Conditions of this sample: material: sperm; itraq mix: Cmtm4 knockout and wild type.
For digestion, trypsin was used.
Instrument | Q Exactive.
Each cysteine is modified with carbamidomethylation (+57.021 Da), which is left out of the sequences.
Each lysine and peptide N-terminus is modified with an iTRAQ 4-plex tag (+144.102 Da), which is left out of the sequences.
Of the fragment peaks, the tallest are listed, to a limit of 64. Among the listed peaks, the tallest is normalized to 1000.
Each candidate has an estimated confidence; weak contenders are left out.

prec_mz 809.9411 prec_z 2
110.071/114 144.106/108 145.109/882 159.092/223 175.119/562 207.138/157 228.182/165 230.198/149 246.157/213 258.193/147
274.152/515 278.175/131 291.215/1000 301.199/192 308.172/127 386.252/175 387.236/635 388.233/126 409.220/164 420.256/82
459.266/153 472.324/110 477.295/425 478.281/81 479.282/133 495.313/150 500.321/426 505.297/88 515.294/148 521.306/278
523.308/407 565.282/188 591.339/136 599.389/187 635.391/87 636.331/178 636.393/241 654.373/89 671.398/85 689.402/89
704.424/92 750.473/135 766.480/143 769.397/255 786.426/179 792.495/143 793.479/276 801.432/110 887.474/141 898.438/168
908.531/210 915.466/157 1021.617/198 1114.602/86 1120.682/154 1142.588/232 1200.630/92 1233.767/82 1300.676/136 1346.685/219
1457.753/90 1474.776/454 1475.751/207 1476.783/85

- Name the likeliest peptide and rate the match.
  {"IQERDELNWK": 0.99}

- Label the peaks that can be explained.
  145.109 intact tag, 159.092 immonium W, 230.198 a1, 258.193 b1, 291.215 y1, 386.252 b2, 477.295 y2, 515.294 b3, 591.339 y3, 654.373 b4-17, 671.398 b4, 704.424 y4, 769.397 b5-17, 786.426 b5, 801.432 prec-17^2, 887.474 a6, 898.438 b6-17, 915.466 b6, 1114.602 a8, 1142.588 b8

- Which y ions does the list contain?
  y1, y2, y3 and y4.

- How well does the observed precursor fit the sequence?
  With a calculated m/z of 809.9432, the error comes to -2.6 ppm.